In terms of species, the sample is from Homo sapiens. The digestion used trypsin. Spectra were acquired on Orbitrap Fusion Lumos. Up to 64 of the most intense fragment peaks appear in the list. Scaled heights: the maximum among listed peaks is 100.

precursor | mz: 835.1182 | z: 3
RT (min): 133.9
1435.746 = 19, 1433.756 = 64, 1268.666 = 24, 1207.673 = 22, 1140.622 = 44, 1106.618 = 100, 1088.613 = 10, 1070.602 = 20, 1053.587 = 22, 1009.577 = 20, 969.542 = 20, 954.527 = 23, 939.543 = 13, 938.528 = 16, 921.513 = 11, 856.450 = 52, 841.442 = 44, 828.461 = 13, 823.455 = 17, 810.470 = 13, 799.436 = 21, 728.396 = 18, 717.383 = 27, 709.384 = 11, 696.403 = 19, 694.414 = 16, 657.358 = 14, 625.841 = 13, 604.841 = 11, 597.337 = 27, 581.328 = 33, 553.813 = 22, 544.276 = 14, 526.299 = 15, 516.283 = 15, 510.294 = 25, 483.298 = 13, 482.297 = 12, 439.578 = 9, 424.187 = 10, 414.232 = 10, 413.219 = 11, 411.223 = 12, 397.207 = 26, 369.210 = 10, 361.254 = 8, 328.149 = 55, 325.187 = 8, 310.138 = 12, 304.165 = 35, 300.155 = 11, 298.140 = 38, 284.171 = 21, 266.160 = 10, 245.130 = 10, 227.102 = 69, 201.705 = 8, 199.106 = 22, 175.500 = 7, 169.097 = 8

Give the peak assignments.
284.171 y2 +HK | 413.219 y3 +E | 526.299 y4 +L | 597.337 y5 +A | 696.403 y6 +V | 938.528 y8 +EI | 1009.577 y9 +A | 1106.618 y10 +P | 553.813 y10++ | 1207.673 y11 +T | 1433.756 y13 +PE | 717.383 y13++ | 245.130 b2 +FP | 544.276 b5 +EAV | 657.358 b6 +L | 728.396 b7 +A | 799.436 b8 +A | 856.450 b9 +G | 969.542 b10 +L | 1070.602 b11 +T | 266.160 y2-H2O | 921.513 y8-NH3 | 1088.613 y10-H2O | 516.283 a5 | 828.461 a9 | 169.097 int PA | 199.106 int TP | 227.102 int PE | 298.140 int PEA | 300.155 int EAV | 310.138 int TPE-H2O | 328.149 int TPE | 369.210 int GLTP | 397.207 int PEAV | 411.223 int PAEI | 510.294 int PEAVL | 581.328 int PEAVLA

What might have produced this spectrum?
FPEAVLAAGLTPETPAEIVALEHK
Certainty: 98%
Next best: none found

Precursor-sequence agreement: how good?
Theory gives m/z 835.1196; the error is then -1.7 ppm.

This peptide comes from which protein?
Threonine synthase-like 2 (THNSL2, Q86YJ6), residues 424 to 447.

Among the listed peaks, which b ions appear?
b2, b5, b6, b7, b8, b9, b10 and b11.

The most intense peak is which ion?
What appears at m/z 1106.618 is y10, namely the last 10 residues (PAEIVALEHK), charge 1+.